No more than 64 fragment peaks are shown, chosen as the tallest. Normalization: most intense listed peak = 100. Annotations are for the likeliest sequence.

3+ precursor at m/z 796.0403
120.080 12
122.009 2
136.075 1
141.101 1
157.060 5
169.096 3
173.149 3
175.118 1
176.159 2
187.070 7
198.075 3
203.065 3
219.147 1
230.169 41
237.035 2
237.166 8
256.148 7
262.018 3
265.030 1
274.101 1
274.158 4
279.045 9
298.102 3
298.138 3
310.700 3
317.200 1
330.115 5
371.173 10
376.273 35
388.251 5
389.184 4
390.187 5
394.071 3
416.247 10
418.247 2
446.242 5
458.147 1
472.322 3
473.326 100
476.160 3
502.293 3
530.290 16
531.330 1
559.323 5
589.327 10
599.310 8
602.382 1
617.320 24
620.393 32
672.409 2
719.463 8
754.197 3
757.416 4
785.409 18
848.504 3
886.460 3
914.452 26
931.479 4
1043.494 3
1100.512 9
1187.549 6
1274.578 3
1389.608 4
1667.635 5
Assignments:
376.273,y(1) +K[TMT6plex]
473.326,y(2) +P
237.166,y(2)++
620.393,y(3) +F
310.700,y(3)++
719.463,y(4) +V
848.504,y(5) +E
416.247,b(1) +[TMT6plex]-W
530.290,b(2) +N
617.320,b(3) +S
785.409,b(5) +PA
914.452,b(6) +E
1043.494,b(7) +E
1100.512,b(8) +G
1187.549,b(9) +S
1274.578,b(10) +S
1389.608,b(11) +D
1667.635,b(13) +C[Methylthio]E
602.382,y(3)-H2O
599.310,b(3)-H2O
388.251,a(1)
502.293,a(2)
589.327,a(3)
757.416,a(5)
886.460,a(6)
141.101,int. PA-CO
169.096,int. PA
187.070,int. EG
203.065,int. SD
237.035,int. DC[Methylthio]-CO
265.030,int. DC[Methylthio]
274.101,int. EGS
279.045,int. C[Methylthio]E
298.138,int. PAE
394.071,int. DC[Methylthio]E
120.080,F immonium
230.169,intact tag
Possible sequences: {"[TMT6plex]-WNSPAEEGSSDC[Methylthio]EVFPK[TMT6plex]": 0.99}
Calculated monoisotopic mass: 2385.1023 Da
Mass error: -1.3 ppm
Bonds covered: 15 of 16
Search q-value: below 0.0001
Protein: Heat shock 70 kDa protein 4 (Hspa4, O88600)
Protein's organism: Rattus norvegicus
Order not fixed by the main ion series: P4-A5

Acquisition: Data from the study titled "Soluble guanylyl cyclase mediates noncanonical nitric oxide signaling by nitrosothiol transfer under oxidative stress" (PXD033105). Organisms in this study: Mus musculus and Rattus norvegicus. enzyme=trypsin. The mass spectrometer was Q Exactive HF.